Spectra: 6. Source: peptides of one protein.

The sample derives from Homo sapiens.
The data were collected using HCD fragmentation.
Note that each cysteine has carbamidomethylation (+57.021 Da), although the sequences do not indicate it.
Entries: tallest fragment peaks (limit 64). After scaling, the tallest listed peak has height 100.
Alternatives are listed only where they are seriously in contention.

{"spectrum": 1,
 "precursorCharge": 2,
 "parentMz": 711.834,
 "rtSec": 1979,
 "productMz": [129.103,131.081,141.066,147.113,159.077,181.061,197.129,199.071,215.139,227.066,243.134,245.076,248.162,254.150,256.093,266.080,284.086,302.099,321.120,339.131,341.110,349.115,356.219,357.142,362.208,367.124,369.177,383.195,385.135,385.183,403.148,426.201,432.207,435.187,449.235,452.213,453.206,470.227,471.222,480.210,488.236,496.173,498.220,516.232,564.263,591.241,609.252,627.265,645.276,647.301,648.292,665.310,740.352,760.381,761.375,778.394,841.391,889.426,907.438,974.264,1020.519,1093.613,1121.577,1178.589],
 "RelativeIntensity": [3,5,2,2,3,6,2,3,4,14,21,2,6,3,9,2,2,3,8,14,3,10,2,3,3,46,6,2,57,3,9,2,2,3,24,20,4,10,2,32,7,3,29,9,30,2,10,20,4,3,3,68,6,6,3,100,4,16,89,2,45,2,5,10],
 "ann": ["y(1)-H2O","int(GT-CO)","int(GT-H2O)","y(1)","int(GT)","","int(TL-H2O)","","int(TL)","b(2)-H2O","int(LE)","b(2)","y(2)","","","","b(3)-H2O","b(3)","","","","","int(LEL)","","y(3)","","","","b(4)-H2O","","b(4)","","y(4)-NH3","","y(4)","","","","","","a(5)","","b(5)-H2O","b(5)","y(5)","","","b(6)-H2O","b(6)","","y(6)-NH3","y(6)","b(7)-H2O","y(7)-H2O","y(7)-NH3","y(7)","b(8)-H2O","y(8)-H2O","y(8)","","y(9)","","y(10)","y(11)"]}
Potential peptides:
  EDGTLELTDSNTK - confident, 99%

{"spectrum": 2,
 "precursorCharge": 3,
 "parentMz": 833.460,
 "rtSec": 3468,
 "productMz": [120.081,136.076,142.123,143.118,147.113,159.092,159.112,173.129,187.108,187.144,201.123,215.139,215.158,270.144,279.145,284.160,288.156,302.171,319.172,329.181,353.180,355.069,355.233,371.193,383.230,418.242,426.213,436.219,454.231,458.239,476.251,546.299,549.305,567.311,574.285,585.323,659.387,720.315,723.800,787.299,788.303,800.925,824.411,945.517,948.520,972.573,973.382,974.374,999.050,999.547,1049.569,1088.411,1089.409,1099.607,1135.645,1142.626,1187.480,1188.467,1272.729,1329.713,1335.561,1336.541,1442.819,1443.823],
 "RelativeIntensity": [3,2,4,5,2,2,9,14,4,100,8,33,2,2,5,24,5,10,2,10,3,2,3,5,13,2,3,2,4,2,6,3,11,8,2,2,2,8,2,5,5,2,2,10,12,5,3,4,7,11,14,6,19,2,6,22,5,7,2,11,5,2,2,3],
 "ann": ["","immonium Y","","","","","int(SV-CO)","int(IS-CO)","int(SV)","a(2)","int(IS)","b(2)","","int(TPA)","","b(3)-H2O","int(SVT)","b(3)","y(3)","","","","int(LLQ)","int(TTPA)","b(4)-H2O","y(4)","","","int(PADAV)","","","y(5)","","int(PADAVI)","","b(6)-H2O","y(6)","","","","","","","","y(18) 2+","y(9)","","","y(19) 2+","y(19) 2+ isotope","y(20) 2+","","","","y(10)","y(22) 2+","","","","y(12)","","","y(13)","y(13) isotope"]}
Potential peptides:
  TISVTTPADAVIGHYSLLLQVSGR - confident, 99%

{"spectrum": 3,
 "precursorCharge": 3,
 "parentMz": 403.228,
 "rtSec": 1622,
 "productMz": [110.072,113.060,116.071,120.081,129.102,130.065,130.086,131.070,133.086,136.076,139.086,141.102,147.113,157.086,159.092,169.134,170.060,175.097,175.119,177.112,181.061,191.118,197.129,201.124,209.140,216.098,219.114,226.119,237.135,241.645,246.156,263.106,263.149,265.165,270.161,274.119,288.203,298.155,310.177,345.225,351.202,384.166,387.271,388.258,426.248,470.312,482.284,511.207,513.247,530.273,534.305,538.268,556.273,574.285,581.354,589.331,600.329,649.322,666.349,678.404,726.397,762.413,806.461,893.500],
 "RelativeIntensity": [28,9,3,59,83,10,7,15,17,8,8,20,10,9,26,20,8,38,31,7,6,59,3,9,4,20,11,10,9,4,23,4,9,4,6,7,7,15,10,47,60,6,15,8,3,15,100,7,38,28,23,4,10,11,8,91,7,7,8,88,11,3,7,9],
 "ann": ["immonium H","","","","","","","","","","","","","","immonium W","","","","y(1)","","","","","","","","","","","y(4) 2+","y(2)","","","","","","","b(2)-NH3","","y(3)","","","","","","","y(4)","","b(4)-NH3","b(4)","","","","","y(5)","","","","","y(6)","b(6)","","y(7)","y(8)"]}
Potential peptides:
  KWSQPVHVAR - confident, 99%

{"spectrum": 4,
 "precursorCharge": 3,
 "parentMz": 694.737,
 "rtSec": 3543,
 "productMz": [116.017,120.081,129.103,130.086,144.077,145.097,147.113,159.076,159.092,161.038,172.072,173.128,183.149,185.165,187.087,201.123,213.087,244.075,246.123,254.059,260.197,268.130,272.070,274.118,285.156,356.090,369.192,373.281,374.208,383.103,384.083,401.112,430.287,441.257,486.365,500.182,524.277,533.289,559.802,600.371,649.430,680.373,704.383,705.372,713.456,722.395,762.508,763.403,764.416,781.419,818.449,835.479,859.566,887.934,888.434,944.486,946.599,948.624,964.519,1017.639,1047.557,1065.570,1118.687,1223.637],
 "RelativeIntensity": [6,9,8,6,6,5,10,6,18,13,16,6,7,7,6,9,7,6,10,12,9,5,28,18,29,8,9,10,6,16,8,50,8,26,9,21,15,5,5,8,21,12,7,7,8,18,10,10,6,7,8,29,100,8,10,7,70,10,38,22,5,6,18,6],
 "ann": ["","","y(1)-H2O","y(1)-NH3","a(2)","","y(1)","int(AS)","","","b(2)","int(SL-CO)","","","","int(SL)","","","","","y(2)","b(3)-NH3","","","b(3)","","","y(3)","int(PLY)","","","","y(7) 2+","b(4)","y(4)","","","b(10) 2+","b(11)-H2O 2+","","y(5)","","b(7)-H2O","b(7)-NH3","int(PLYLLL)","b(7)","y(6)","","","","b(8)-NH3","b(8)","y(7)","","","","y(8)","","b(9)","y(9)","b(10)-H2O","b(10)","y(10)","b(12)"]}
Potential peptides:
  NGIRPPSLETASPLYLLLK - confident, 99%

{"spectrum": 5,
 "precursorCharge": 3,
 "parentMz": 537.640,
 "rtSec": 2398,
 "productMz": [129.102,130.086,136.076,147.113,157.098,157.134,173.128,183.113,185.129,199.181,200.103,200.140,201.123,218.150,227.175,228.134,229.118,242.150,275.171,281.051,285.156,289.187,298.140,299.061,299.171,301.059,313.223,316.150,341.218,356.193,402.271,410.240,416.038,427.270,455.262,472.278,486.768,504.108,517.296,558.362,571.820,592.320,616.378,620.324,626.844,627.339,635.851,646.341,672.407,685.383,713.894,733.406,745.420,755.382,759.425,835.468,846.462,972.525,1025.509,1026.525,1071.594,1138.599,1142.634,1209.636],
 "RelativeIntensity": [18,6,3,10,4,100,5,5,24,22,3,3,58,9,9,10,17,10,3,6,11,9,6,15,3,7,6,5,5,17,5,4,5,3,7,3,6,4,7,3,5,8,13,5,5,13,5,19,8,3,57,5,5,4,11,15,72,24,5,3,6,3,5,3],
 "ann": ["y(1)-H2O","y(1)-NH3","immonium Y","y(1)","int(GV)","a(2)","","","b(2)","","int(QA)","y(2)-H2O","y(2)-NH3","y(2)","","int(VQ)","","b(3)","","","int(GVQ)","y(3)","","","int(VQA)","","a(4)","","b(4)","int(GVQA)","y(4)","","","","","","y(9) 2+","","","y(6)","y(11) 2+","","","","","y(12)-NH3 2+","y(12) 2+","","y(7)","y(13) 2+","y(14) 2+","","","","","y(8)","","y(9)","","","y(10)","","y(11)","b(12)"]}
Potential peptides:
  AIGVQAVHYNGVLAAK - confident, 99%

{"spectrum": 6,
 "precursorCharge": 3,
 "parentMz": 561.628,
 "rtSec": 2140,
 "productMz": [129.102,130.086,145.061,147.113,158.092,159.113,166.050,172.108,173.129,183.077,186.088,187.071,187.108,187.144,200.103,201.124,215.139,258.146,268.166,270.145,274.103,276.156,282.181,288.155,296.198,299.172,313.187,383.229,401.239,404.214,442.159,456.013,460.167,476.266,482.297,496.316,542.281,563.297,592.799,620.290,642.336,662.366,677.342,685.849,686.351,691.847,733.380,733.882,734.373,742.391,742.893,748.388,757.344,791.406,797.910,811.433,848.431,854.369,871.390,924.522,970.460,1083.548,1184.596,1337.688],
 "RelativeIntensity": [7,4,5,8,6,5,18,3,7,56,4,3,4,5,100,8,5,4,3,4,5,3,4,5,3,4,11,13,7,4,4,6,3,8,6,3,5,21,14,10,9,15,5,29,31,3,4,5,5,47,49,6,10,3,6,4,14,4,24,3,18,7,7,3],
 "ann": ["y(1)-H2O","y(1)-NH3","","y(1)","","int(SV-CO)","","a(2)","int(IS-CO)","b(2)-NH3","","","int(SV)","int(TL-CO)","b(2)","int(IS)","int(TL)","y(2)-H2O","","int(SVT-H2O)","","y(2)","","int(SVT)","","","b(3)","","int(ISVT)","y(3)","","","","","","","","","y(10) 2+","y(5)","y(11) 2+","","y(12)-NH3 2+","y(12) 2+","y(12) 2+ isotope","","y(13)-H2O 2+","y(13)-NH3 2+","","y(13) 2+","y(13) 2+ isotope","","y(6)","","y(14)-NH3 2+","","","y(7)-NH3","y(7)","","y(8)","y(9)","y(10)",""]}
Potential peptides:
  AQISVTLVNHSEQEK - confident, 99%

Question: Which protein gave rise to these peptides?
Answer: Protein 4.2 (EPB42, P16452).

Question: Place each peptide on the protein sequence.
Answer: TISVTTPADAVIGHYSLLLQVSGR (103-126), KWSQPVHVAR (204-213), EDGTLELTDSNTK (400-412), NGIRPPSLETASPLYLLLK (462-480), AQISVTLVNHSEQEK (491-505), AIGVQAVHYNGVLAAK (510-525).

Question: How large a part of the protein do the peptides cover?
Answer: Sequence coverage is 14% (97 of 691 residues).